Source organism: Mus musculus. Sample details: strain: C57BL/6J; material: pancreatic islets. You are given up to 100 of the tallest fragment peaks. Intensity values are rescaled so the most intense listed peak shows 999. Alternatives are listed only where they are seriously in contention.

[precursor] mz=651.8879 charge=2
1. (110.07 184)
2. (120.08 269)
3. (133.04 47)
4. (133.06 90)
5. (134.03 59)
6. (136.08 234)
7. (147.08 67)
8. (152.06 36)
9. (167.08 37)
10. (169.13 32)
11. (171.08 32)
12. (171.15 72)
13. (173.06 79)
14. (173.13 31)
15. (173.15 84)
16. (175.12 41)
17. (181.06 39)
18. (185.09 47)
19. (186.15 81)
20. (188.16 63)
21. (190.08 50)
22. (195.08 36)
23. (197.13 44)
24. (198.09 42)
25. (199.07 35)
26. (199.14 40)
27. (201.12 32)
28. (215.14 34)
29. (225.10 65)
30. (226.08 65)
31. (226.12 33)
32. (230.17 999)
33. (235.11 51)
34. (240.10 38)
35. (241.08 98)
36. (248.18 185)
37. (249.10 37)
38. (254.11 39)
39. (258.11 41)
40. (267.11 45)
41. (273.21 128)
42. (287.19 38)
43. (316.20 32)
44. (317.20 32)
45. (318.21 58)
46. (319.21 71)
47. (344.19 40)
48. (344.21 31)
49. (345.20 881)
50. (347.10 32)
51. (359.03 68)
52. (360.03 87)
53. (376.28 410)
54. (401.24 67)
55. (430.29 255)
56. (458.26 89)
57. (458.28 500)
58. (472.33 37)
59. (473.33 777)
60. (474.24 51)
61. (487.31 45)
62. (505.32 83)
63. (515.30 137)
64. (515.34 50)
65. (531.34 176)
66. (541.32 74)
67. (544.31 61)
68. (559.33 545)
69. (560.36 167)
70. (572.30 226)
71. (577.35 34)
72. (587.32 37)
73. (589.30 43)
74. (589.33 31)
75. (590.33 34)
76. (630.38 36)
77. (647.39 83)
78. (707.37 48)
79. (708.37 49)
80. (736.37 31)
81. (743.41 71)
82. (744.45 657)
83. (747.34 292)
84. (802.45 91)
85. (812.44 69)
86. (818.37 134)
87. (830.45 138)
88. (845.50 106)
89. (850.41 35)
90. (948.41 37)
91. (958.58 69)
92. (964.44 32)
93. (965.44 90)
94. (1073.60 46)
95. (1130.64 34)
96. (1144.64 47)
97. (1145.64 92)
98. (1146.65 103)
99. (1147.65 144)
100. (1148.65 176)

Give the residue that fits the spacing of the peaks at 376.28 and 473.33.
The residue mass of proline (P) is 97.05, which matches the gap of 97.05.

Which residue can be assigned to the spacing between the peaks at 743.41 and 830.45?
It works out to 87.04, which fits serine (S) (residue mass 87.03).

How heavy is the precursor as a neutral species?
First m/z − 1.00728, then × 2: 1301.761 Da.

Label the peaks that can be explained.
y1 (376.28) | y2 (473.33) | y3 (560.36) | y4 (647.39) | y5 (744.45) | y6 (845.50) | y7 (958.58) | b1 (345.20) | b2 (458.28) | b3 (559.33) | b5 (743.41) | b6 (830.45) | b3-H2O (541.32) | b6-H2O (812.44) | a1 (317.20) | a2 (430.29) | a3 (531.34) | a6 (802.45) | internal PS-H2O (167.08) | internal PS (185.09) | internal LT-H2O (197.13) | internal LT (215.14) | tag ion (230.17)

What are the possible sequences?
- [TMT6plex]-N[Deamidated]LTPSSPK[TMT6plex] | secure, 99%

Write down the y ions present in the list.
y1, y2, y3, y4, y5, y6 and y7.